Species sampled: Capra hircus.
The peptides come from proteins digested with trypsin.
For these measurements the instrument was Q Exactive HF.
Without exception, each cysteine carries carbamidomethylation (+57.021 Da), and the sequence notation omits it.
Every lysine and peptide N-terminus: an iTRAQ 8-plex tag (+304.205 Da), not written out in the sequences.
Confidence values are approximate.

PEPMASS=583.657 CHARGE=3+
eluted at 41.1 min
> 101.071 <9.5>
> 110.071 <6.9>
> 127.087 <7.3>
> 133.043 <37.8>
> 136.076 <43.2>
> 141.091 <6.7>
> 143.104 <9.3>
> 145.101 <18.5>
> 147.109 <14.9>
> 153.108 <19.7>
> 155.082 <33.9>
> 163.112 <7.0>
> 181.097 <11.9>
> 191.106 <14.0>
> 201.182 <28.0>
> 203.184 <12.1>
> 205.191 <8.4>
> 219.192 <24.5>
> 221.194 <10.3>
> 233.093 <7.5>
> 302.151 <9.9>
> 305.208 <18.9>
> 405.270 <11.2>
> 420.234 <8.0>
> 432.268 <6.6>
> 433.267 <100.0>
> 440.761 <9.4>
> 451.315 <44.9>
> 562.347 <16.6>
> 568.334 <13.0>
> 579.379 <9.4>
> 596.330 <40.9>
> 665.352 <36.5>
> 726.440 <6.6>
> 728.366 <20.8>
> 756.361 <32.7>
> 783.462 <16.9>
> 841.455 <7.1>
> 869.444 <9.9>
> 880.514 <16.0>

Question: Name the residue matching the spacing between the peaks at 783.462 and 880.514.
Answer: The step is 97.052; proline (P) has residue mass 97.053 and matches it.

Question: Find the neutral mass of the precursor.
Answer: (m/z − 1.00728) × 3 = 1747.949 Da.

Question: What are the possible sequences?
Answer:
- QYCLPGFQK | 0.99

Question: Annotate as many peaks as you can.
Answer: 101.071 immonium Q | 127.087 int(PG-CO) | 133.043 immonium C(cam) | 136.076 immonium Y | 155.082 int(PG) | 302.151 int(PGF) | 305.208 tag ion | 405.270 a1 | 433.267 b1 | 440.761 y5++ | 451.315 y1 | 562.347 y2-NH3 | 568.334 a2 | 579.379 y2 | 596.330 b2 | 726.440 y3 | 728.366 a3 | 756.361 b3 | 783.462 y4 | 841.455 a4 | 869.444 b4 | 880.514 y5

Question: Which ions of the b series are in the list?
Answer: b1, b2, b3 and b4.

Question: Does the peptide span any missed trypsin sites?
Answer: No missed sites.